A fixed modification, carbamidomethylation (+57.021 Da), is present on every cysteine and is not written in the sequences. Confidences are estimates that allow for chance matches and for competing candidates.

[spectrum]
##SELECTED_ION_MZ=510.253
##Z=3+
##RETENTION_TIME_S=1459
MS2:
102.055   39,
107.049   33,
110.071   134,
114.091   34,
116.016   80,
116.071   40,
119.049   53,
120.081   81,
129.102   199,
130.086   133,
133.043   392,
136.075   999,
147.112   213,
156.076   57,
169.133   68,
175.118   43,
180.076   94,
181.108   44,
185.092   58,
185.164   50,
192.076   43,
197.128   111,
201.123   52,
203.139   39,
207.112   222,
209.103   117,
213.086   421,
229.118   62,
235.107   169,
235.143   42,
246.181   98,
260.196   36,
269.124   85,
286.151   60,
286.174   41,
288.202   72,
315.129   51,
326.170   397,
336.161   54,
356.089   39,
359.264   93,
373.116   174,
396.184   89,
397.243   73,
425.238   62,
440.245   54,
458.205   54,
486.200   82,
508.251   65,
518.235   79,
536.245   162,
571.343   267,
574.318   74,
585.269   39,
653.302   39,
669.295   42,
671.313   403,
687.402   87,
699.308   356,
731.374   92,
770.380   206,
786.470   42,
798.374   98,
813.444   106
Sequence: ERYSYVCPDLVK
Confidence: 0.99
Modifications: only the fixed ones
Molecular formula: C68H105N17O21S
Monoisotopic mass: 1527.7392 Da
Matched intensity: 61%
Residues the ladder does not order: E1-R2, Y3-S4, P8-D9
Peak labels:
a1 102.06
y1-18 129.10
y1-17 130.09
immonium C(cam) 133.04
immonium Y 136.08
y1 147.11
y2 246.18
b2-17 269.12
b2 286.15
y5^2+ 286.17
internal PDL 326.17
y3 359.26
internal CPD 373.12
internal PDLV 425.24
internal CPDL 486.20
a4 508.25
b4-18 518.24
b4 536.25
y5 571.34
a5 671.31
b5 699.31
y6 731.37
a6 770.38
b6 798.37

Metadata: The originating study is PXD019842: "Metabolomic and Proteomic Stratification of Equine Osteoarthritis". Organism: Equus caballus. Recorded for this sample: material: synovial fluid; extract: ProteoMiner depleted. The enzyme used for digestion was trypsin. The peptides were measured on Q Exactive.